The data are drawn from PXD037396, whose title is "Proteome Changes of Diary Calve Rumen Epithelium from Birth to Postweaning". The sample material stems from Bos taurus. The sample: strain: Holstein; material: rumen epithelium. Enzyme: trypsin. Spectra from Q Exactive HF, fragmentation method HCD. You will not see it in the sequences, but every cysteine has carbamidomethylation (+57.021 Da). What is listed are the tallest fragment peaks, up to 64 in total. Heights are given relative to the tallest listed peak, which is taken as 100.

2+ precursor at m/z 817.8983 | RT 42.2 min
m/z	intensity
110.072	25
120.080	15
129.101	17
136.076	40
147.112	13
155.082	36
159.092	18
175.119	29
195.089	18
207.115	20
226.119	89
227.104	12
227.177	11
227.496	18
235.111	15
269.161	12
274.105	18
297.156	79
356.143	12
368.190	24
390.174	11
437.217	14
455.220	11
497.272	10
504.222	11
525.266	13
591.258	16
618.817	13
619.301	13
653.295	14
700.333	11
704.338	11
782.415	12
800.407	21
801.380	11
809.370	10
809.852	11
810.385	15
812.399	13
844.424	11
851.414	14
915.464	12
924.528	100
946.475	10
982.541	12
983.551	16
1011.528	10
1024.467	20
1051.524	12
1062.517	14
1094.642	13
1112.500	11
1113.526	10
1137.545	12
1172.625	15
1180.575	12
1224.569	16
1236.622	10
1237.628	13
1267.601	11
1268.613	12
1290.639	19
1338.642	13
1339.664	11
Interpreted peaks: y3 +HAY = 390.17 | y4 +N = 504.22 | y5 +S = 591.26 | y6 +I = 704.34 | y7 +F = 851.41 | y9 +SL = 1051.52 | y10 +E = 1180.58 | y11 +S = 1267.60 | y12 +A = 1338.64 | b2 +[Delta:H(2)C(2)]-AG = 155.08 | b3 +A = 226.12 | b4 +A = 297.16 | b5 +A = 368.19 | b6 +S = 455.22 | y8-H2O = 946.48 | b6-H2O = 437.22 | b8-H2O = 653.30 | a4 = 269.16 | p-NH3^2 = 809.37 | imm H = 110.07 | imm F = 120.08 | imm Y = 136.08 | y11 iso1 = 1268.61
Shortlist:
- [Delta:H(2)C(2)]-AGAAASESLFISNHAY (prob. 90%)
Monoisotopic mass: 1633.7736 Da
Matched intensity: 43%
Protein: Fructose-bisphosphate aldolase (ALDOA, A0ABI0NJ70)
Taxon: Bos taurus
Neutral mass: 1633.782 Da